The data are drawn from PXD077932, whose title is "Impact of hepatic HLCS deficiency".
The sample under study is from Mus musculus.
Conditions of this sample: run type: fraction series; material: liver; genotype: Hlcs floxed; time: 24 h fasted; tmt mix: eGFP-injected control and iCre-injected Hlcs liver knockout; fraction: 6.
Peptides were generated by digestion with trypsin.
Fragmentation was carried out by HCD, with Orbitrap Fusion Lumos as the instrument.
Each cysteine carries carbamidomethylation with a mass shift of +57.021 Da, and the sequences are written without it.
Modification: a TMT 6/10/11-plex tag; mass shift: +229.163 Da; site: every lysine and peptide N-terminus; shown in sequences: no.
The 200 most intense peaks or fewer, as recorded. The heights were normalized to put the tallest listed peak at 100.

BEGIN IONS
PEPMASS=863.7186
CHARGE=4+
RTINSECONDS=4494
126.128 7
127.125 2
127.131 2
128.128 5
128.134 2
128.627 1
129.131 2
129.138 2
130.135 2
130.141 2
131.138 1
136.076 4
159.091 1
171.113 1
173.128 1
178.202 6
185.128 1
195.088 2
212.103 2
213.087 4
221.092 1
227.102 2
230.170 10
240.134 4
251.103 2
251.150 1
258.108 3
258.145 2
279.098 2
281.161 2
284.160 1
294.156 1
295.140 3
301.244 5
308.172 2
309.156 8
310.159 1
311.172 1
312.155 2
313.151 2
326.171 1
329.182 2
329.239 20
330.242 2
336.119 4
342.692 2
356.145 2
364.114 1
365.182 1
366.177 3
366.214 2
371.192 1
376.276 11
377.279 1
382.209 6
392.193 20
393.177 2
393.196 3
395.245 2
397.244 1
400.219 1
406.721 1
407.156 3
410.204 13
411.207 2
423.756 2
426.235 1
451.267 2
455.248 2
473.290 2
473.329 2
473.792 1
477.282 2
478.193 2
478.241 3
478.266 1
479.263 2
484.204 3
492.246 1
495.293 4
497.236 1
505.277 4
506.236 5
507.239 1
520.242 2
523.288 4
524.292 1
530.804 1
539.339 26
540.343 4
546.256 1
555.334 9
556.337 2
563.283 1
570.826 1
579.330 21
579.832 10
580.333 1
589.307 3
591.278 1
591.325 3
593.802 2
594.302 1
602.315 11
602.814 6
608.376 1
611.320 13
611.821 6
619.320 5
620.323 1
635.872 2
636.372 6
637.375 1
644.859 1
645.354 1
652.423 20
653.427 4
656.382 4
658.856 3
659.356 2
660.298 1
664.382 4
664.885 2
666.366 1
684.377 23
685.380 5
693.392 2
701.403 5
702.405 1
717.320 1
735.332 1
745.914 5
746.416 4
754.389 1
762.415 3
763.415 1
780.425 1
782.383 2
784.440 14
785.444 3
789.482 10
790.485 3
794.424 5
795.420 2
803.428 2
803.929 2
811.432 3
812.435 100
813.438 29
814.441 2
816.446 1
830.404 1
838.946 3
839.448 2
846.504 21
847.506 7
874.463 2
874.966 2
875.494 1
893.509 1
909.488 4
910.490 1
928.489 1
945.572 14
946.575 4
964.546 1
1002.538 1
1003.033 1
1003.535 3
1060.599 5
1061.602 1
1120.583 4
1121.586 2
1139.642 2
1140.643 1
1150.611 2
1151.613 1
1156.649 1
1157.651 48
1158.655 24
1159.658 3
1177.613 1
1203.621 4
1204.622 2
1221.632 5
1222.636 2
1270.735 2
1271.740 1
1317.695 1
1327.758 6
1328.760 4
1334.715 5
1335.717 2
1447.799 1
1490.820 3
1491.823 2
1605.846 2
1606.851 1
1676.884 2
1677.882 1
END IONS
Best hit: VPEEQPPNTLIGSLAADYGLPDVGHLYK, 0.99
Mods: only the fixed ones
Calculated monoisotopic mass: 3450.8441 Da
Precursor error: +0.4 ppm
Bonds covered: 23 of 27
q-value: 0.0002
Protein match: Protocadherin 1 (Pcdh1, Q8CFX3)
Protein positions: 42-69
Order not fixed by the main ion series: P2-E3, P7-N8, G12-L14
Fragment assignments:
812.435  b5
1157.651  y8
813.438  b5 iso1
539.339  y2
1158.655  y8 iso1
684.377  b4
846.504  y5
579.330  y8²⁺
652.423  y3
329.239  b1
784.440  a5
945.572  y6
410.204  int PPNT
376.276  y1
579.832  y8²⁺ iso1
789.482  y4
230.170  whole tag
555.334  b3
309.156  int PPN
847.506  y5 iso1
126.128  reporter
1327.758  y10
636.372  int PPNTLI
619.320  int PDVGHL
301.244  a1
506.236  int PDVGH
794.424  b5-H2O
745.914  y11²⁺
128.128  reporter
1334.715  b10
685.380  b4 iso1
1221.632  b9
1060.599  y7
336.119  int DYG
540.343  y2 iso1
946.575  y6 iso1
1328.760  y10 iso1
523.288  int PPNTL
213.087  int PD
1203.621  b9-H2O
664.382  y10²⁺
240.134  int IGS-H2O
136.076  immonium Y
653.427  y3 iso1
656.382  a4
746.416  y11²⁺ iso1
909.488  b6
1120.583  b8
1159.658  y8 iso2
785.444  a5 iso1
484.204  int PEEQ
407.156  int ADYG
258.108  int EQ
295.140  int PNT-H2O
1490.820  y11
790.485  y4 iso1
838.946  y13²⁺
1335.717  b10 iso1
129.138  reporter
874.966  y14²⁺ iso1
473.290  y6²⁺
635.872  y9²⁺
130.135  reporter
839.448  y13²⁺ iso1
395.245  y4²⁺
130.141  reporter
814.441  b5 iso2
874.463  y14²⁺
1270.735  y9
329.182  int NTL
1204.622  b9-H2O iso1
330.242  b1 iso1
127.131  reporter
1139.642  y8-H2O
803.929  y12²⁺ iso1
195.088  int GH
279.098  int DY
1491.823  y11 iso1
251.103  int DY-CO
227.102  int PE
313.151  int PNT
1222.636  b9 iso1
1605.846  y12
212.103  int PN
423.756  y5²⁺
128.134  reporter
356.145  int PEE
556.337  b3 iso1
1121.586  b8 iso1
312.155  int PDV
127.125  reporter
1676.884  y13
411.207  int PPNT iso1
129.131  reporter
664.885  y10²⁺ iso1
308.172  int GHL
258.145  int IGS
803.428  y12²⁺
1061.602  y7 iso1
377.279  y1 iso1
131.138  reporter
294.156  int VGH
221.092  int YG
326.171  int LPD
1677.882  y13 iso1
311.172  int NTL-H2O
910.490  b6 iso1
1271.740  y9 iso1
530.804  y7²⁺
580.333  y8²⁺ iso2
1606.851  y12 iso1
171.113  int IG
426.235  int PNTL
1447.799  b11
251.150  int HL
473.792  y6²⁺ iso1
185.128  int LA
371.192  int LAAD
524.292  int PPNTL iso1
310.159  int PPN iso1
1317.695  b10-NH3
620.323  int PDVGHL iso1
507.239  int PDVGH iso1
1140.643  y8-H2O iso1
666.366  b4-H2O
637.375  int PPNTLI iso1